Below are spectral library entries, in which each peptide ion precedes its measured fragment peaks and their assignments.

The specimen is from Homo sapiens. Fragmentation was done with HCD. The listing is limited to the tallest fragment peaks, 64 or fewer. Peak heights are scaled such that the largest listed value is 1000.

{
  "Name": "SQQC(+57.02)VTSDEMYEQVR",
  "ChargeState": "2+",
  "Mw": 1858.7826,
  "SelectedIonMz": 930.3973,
  "peak_mz": [129.065, 129.102, 136.076, 141.873, 147.113, 154.300, 175.119, 178.132, 181.061, 198.087, 199.071, 216.097, 223.155, 226.118, 230.076, 232.111, 240.099, 251.148, 272.071, 288.201, 289.096, 291.112, 327.130, 329.146, 340.156, 344.156, 396.149, 402.246, 413.174, 458.236, 489.208, 504.186, 531.290, 653.359, 665.345, 684.315, 686.277, 694.347, 712.435, 784.327, 798.308, 800.714, 800.888, 813.859, 814.343, 825.391, 844.371, 857.828, 860.385, 881.364, 954.433, 1046.493, 1055.572, 1069.461, 1156.489, 1214.520, 1257.538, 1297.644, 1305.719, 1356.593, 1516.641, 1627.641, 1644.692, 1645.747],
  "relInt": [42, 183, 103, 47, 82, 44, 454, 52, 59, 67, 67, 449, 414, 44, 68, 52, 50, 476, 73, 52, 79, 46, 44, 58, 46, 175, 54, 84, 53, 66, 76, 64, 70, 447, 52, 331, 43, 245, 107, 67, 56, 52, 47, 99, 82, 102, 88, 60, 56, 60, 284, 52, 106, 220, 582, 56, 1000, 78, 111, 365, 458, 82, 77, 66],
  "annotation": ["", "", "imm Y", "", "", "", "y1", "", "", "b2-H2O", "b2-NH3", "b2", "", "", "", "", "", "", "", "", "internal QC(+57.02)", "", "b3-NH3", "", "", "b3", "", "y3", "", "", "internal QC(+57.02)VT", "b4", "y4", "", "", "", "", "y5", "", "", "", "", "", "", "y13-NH3++", "y6", "", "", "", "", "y7", "", "", "y8", "y9", "", "y10", "", "", "", "y12", "", "y13", ""]
}
Chance of being right: 99%

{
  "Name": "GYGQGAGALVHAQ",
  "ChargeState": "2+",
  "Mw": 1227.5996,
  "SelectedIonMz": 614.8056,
  "peak_mz": [101.071, 110.071, 118.361, 118.381, 120.080, 129.102, 136.075, 138.505, 139.910, 147.076, 169.061, 186.087, 193.097, 200.142, 207.098, 209.103, 218.118, 221.092, 229.154, 237.133, 243.070, 243.110, 244.127, 249.125, 266.096, 266.396, 278.113, 295.140, 297.118, 337.160, 341.181, 355.172, 379.192, 387.704, 395.201, 400.234, 432.186, 454.237, 463.128, 467.253, 478.281, 478.723, 486.755, 489.207, 496.253, 500.750, 549.310, 558.286, 567.323, 592.838, 606.335, 638.361, 677.372, 695.383, 757.372, 766.418, 823.442, 856.426, 903.511, 983.474, 991.501, 1008.518, 1009.545, 1120.624],
  "relInt": [104, 207, 51, 52, 128, 335, 468, 54, 53, 98, 108, 294, 1000, 67, 55, 122, 61, 484, 257, 67, 69, 130, 83, 88, 53, 51, 120, 270, 96, 50, 74, 774, 97, 103, 52, 51, 60, 225, 65, 99, 93, 59, 65, 65, 77, 272, 181, 186, 205, 49, 202, 163, 161, 605, 95, 251, 807, 63, 55, 206, 109, 264, 66, 53],
  "annotation": ["imm Q", "imm H", "", "", "", "", "imm Y", "", "", "y1", "", "internal GQ", "a2", "", "", "internal HA", "", "b2", "", "internal VH", "", "internal GQG", "", "", "", "", "b3", "", "", "y3-H2O", "", "y3", "", "", "", "", "", "y4", "", "", "", "", "", "", "y11-NH3++", "", "", "", "y5", "", "", "y6", "", "y7", "", "y8", "y9", "b10-H2O", "", "", "y11-NH3", "y11", "", ""]
}
Chance of being right: 99%

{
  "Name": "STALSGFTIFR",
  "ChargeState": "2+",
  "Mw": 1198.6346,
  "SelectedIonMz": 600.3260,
  "peak_mz": [101.072, 102.056, 104.054, 110.072, 116.071, 120.081, 120.089, 129.102, 130.065, 133.127, 136.076, 137.116, 143.081, 143.118, 155.082, 157.134, 159.092, 161.092, 170.060, 171.076, 173.129, 175.119, 181.140, 183.150, 185.128, 185.165, 187.144, 189.087, 201.123, 211.144, 214.119, 215.139, 217.137, 229.118, 242.113, 244.092, 260.124, 322.185, 345.212, 373.206, 429.247, 472.202, 516.281, 536.319, 574.251, 607.839, 619.270, 663.348, 683.385, 740.407, 747.420, 751.736, 752.068, 807.441, 809.427, 810.414, 827.442, 881.460, 922.510, 940.524, 1011.563, 1022.038, 1102.591, 1131.604],
  "relInt": [219, 39, 34, 306, 41, 838, 46, 102, 133, 53, 423, 48, 43, 91, 33, 174, 49, 130, 49, 304, 56, 88, 35, 197, 172, 43, 40, 192, 211, 122, 36, 41, 92, 130, 542, 49, 295, 43, 33, 44, 36, 87, 36, 123, 34, 33, 41, 36, 75, 498, 36, 33, 91, 38, 44, 123, 1000, 115, 36, 297, 266, 74, 49, 42],
  "annotation": ["", "", "", "", "", "imm F", "", "", "", "", "", "", "", "", "", "internal AL-CO", "", "a2", "", "b2-H2O", "internal LS-CO", "y1", "", "", "internal AL", "", "internal TI-CO", "b2", "internal LS", "", "", "internal TI", "", "", "b3-H2O", "", "b3", "y2", "a4", "b4", "", "", "", "y4", "", "", "", "", "y5", "y6", "", "", "", "", "y7-H2O", "y7-NH3", "y7", "", "y8-H2O", "y8", "y9", "", "", ""]
}
Chance of being right: 99%

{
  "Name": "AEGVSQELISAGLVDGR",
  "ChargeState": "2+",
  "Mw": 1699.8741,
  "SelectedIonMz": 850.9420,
  "peak_mz": [120.081, 129.102, 133.043, 136.075, 147.112, 155.081, 173.092, 175.118, 187.071, 187.144, 199.180, 201.086, 201.123, 213.087, 215.138, 216.098, 226.118, 227.102, 232.140, 240.133, 243.132, 244.128, 249.159, 258.108, 261.126, 270.107, 272.160, 277.154, 311.171, 329.181, 345.141, 347.168, 349.149, 357.175, 371.193, 390.168, 440.213, 446.237, 451.229, 458.224, 564.315, 571.307, 572.259, 611.275, 616.342, 656.327, 687.380, 701.306, 774.410, 793.379, 887.492, 892.449, 1000.574, 1129.620, 1180.570, 1214.592, 1215.650, 1240.609, 1257.672, 1268.670, 1311.650, 1316.529, 1327.690, 1344.714],
  "relInt": [327, 563, 54, 207, 51, 61, 151, 357, 100, 126, 59, 503, 119, 47, 149, 240, 129, 103, 732, 48, 99, 88, 164, 720, 58, 57, 120, 245, 100, 388, 220, 103, 51, 92, 49, 55, 46, 43, 132, 118, 53, 53, 45, 57, 243, 352, 243, 56, 1000, 57, 650, 132, 554, 443, 45, 55, 49, 203, 163, 47, 143, 48, 53, 658],
  "annotation": ["", "", "", "", "", "", "a2", "y1", "internal EG", "", "", "b2", "internal IS", "", "internal EL-CO", "internal SQ", "internal GVS-H2O", "", "y2", "", "internal EL", "internal GVS", "", "b3", "", "", "internal ISA", "", "", "a4", "internal SQE", "y3", "", "b4", "internal QEL", "", "", "y4", "", "internal SQEL", "", "", "b6", "", "y6", "", "y7", "b7", "y8", "", "y9", "", "y10", "y11", "", "", "", "", "y12", "", "", "", "y13-NH3", "y13"]
}
Chance of being right: 99%